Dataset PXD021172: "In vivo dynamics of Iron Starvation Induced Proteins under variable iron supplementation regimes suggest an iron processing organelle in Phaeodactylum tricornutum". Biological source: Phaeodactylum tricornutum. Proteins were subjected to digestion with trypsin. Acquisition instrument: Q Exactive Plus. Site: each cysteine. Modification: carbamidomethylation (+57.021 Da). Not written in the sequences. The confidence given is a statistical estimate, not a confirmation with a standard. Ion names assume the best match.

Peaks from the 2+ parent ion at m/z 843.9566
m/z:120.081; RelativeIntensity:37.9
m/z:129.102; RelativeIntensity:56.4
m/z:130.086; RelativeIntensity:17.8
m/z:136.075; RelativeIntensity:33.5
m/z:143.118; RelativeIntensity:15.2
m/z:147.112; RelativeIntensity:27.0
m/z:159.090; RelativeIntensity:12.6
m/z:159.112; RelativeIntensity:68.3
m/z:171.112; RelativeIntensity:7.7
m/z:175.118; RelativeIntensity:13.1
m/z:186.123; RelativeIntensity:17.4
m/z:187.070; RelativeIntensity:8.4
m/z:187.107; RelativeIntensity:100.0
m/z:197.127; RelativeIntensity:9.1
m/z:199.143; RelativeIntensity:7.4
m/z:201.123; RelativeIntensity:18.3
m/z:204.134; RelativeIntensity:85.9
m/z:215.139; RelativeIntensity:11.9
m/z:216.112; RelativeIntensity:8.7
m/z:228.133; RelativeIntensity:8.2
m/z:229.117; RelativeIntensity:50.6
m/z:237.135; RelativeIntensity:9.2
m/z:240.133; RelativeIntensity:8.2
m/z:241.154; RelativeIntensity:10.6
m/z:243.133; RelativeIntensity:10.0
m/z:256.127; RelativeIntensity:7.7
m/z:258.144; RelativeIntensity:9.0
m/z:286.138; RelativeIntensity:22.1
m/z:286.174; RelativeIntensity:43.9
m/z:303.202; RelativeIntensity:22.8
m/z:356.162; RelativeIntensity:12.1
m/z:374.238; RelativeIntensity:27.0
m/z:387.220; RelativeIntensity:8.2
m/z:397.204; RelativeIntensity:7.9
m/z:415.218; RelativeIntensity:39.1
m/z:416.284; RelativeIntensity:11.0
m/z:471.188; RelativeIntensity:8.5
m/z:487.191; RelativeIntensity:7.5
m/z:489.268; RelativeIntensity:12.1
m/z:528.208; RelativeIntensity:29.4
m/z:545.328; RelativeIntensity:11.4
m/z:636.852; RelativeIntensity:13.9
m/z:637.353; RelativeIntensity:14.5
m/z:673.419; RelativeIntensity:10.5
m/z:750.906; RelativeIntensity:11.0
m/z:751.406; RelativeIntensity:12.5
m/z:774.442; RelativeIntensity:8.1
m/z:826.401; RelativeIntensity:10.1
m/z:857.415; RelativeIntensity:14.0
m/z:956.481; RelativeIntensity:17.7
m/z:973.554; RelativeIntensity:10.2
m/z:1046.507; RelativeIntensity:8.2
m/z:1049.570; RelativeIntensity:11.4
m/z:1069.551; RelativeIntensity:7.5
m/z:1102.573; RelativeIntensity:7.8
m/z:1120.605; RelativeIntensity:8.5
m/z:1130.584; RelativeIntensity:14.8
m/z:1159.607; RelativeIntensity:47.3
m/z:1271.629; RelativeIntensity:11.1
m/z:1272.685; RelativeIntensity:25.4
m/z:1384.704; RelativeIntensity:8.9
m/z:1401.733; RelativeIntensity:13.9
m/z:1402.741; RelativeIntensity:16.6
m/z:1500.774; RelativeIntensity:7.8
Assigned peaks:
147.112  y1 +K
204.134  y2 +G
303.202  y3 +V
416.284  y4 +L
545.328  y5 +E
673.419  y6 +K
973.554  y8 +NW
1102.573  y9 +E
1159.607  y10 +G
1272.685  y11 +L
636.852  y11^2+
1401.733  y12 +E
750.906  y13^2+ +V
187.107  b2 +SV
286.174  b3 +V
415.218  b4 +E
1271.629  b11
1384.704  b12 +L
129.102  y1-H2O
130.086  y1-NH3
186.123  y2-H2O
397.204  b4-H2O
159.112  a2
387.220  a4
143.118  LG-CO internal
171.112  LG internal
187.070  GE internal
199.143  VV internal
201.123  VE-CO internal
215.139  EL-CO internal
229.117  VE internal
240.133  KE-H2O internal
243.133  EL internal
258.144  KE internal
487.191  GENW internal
159.090  imm W
637.353  y11^2+ isotope
751.406  y13^2+ isotope
1402.741  y12 isotope
Match: SVVELGENWKELVGK
Probability: 0.99
Mods: none; Formula: C76H123N19O24; Calculated mass: 1685.8988 Da; Precursor mass error: -0.1 ppm; Measured neutral mass: 1685.899 Da